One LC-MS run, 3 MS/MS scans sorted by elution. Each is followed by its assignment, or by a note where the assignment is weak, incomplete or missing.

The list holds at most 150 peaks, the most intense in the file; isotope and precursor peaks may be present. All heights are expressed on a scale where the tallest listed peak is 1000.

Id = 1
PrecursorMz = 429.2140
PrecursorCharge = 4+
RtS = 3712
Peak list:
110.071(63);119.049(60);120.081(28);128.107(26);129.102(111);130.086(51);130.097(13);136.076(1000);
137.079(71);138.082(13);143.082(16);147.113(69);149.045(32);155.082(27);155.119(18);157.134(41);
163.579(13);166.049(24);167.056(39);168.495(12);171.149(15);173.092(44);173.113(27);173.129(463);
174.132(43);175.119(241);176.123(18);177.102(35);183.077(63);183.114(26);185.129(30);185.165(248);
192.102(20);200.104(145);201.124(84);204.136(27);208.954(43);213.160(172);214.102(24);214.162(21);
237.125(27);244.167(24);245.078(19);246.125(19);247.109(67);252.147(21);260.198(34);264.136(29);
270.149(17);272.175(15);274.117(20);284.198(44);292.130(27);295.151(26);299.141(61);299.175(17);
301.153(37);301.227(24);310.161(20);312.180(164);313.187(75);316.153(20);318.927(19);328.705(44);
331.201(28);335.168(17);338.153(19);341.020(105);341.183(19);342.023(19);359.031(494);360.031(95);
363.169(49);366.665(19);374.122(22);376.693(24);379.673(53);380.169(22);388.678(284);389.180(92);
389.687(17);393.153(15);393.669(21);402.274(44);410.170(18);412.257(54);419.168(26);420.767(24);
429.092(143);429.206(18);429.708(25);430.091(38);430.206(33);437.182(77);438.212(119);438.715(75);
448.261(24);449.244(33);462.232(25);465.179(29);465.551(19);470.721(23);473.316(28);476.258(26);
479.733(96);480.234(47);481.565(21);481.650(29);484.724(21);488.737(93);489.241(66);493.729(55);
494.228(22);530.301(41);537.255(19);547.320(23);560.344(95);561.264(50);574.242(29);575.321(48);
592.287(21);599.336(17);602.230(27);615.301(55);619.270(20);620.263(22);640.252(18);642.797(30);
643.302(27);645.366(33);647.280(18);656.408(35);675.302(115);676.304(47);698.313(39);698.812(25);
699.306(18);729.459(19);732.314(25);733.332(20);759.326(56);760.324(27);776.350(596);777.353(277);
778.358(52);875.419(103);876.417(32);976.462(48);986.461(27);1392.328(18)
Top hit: VLAQYYTVTD(-18.01)EHHR (prob. 70%); VLAQYYTVTDE(-18.01)HHR (prob. 15%)
Same sequence; the site is what is uncertain.
Protein's organism: Homo sapiens
Peak labels for the first candidate: 110.071 [imm(H)], 136.076 [imm(Y)], 137.079 [imm(Y) isotope], 138.082 [imm(Y) 2nd isotope], 157.134 [int. LA-CO], 173.129 [int. TV-CO], 174.132 [int. TV-CO isotope], 175.119 [y1], 176.123 [y1 isotope], 183.114 [int. TV-H2O], 185.129 [int. LA], 185.165 [a2], 200.104 [int. AQ], 201.124 [int. TV], 213.160 [b2], 214.162 [b2 isotope], 264.136 [int. QY-CO], 284.198 [b3], 292.130 [int. QY], 295.151 [y2-NH3], 312.180 [y2], 313.187 [int. LAQ], 338.153 [y5(2+)], 363.169 [int. AQY], 379.673 [y6-H2O(2+)], 380.169 [y6-NH3(2+)], 388.678 [y6(2+)], 389.180 [y6(2+) isotope], 412.257 [b4], 438.212 [y7(2+)], 438.715 [y7(2+) isotope], 449.244 [y3], 479.733 [y8-H2O(2+)], 480.234 [y8-H2O(2+) isotope], 488.737 [y8(2+)], 489.241 [y8(2+) isotope], 561.264 [y9-H2O(2+)], 575.321 [b5], 642.797 [y10-H2O(2+)], 643.302 [y10-H2O(2+) isotope], 675.302 [y5], 676.304 [y5 isotope], 759.326 [y6-NH3], 760.324 [y6-NH3 isotope], 776.350 [y6], 777.353 [y6 isotope], 778.358 [y6 2nd isotope], 875.419 [y7], 876.417 [y7 isotope], 976.462 [y8]

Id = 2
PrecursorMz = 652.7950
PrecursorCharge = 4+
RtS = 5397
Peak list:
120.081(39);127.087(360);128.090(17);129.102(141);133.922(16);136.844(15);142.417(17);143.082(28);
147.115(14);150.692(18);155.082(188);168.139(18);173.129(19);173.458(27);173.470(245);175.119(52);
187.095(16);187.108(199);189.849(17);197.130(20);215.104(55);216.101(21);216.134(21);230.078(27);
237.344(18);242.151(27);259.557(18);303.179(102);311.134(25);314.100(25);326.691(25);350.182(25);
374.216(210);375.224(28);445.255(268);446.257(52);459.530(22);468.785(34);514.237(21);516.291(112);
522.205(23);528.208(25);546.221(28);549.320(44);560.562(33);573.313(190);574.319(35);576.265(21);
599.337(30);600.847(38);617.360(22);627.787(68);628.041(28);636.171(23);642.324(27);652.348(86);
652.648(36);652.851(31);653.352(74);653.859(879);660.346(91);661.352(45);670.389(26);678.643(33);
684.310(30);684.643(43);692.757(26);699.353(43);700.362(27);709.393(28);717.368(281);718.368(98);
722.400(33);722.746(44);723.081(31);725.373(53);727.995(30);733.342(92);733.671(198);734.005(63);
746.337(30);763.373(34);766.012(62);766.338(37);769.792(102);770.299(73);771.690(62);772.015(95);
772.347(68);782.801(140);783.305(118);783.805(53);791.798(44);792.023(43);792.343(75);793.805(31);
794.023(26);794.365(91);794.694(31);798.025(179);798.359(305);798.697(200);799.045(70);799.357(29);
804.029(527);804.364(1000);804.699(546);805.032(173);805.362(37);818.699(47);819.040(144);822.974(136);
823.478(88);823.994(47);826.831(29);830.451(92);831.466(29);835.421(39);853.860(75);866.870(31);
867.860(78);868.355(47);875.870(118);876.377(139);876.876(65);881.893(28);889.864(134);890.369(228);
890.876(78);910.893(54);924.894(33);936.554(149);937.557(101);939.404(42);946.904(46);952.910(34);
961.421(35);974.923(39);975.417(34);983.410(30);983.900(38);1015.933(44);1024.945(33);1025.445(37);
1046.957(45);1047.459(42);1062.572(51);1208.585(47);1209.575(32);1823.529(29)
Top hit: GPPDFSSDEEREPTPVLGSGAAAAGR with a calcium ion in place of two protons (+37.947 Da) (unlocalised) (prob. 90%)
Protein's organism: Homo sapiens
Peak labels: 120.081 [imm(F)], 127.087 [a2], 128.090 [a2 isotope], 155.082 [b2], 175.119 [y1], 216.101 [int. SGA], 303.179 [y3], 350.182 [y9-H2O(2+)], 374.216 [y4], 375.224 [y4 isotope], 445.255 [y5], 446.257 [y5 isotope], 514.237 [b5], 516.291 [y6], 573.313 [y7], 574.319 [y7 isotope], 642.324 [y8-H2O], 660.346 [y8], 661.352 [y8 isotope], 692.757 [b12(2+)], 699.353 [y9-H2O], 700.362 [y9-H2O isotope], 717.368 [y9], 718.368 [y9 isotope], 782.801 [b14-H2O(2+)], 783.305 [b14-H2O(2+) isotope], 783.805 [b14-H2O(2+) 2nd isotope], 791.798 [b14(2+)], 818.699 [y24(3+)], 830.451 [y10], 889.864 [b16(2+)], 890.369 [b16(2+) isotope], 890.876 [b16(2+) 2nd isotope], 974.923 [b18(2+)], 975.417 [b18(2+) isotope], 1046.957 [b20(2+)], 1047.459 [b20(2+) isotope]

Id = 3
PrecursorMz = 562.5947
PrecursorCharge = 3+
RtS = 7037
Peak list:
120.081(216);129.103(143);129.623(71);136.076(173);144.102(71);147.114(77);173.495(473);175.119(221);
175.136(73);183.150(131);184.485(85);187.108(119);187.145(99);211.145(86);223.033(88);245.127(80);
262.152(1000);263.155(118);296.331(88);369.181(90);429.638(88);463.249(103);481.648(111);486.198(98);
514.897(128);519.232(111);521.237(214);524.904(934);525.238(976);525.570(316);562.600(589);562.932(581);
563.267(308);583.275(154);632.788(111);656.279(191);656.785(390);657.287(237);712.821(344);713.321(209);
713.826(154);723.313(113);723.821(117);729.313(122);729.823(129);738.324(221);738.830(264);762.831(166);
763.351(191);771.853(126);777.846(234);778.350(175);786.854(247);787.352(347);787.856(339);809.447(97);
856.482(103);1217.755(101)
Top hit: LPYLVELSPDGSDSR with a calcium ion in place of two protons (+37.947 Da) (unlocalised) (prob. 90%)
Peak labels: 136.076 [imm(Y)], 175.119 [y1], 183.150 [a2], 211.145 [b2], 245.127 [y2-NH3], 262.152 [y2], 263.155 [y2 isotope], 486.198 [y9(2+)], 521.237 [y5], 524.904 [y14(3+)], 525.238 [y14(3+) isotope], 525.570 [y14(3+) 2nd isotope], 562.600 [parent(3+)], 562.932 [parent(3+) isotope], 563.267 [parent(3+) 2nd isotope], 656.785 [y12(2+)], 657.287 [y12(2+) isotope], 729.313 [y13-H2O(2+)], 729.823 [y13-NH3(2+)], 738.324 [y13(2+)], 738.830 [y13(2+) isotope], 777.846 [y14-H2O(2+)], 778.350 [y14-H2O(2+) isotope], 786.854 [y14(2+)], 787.352 [y14(2+) isotope], 787.856 [y14(2+) 2nd isotope]

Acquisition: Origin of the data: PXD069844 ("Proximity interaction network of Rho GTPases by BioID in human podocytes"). The biological source of the sample is Homo sapiens. Sample conditions: material: immortalized podocytes, streptavidin pulldown; treatment: BioID bait Rac1; genotype: wild type. Peptides were generated by digestion with trypsin. Mass spectrometer used: Orbitrap Fusion.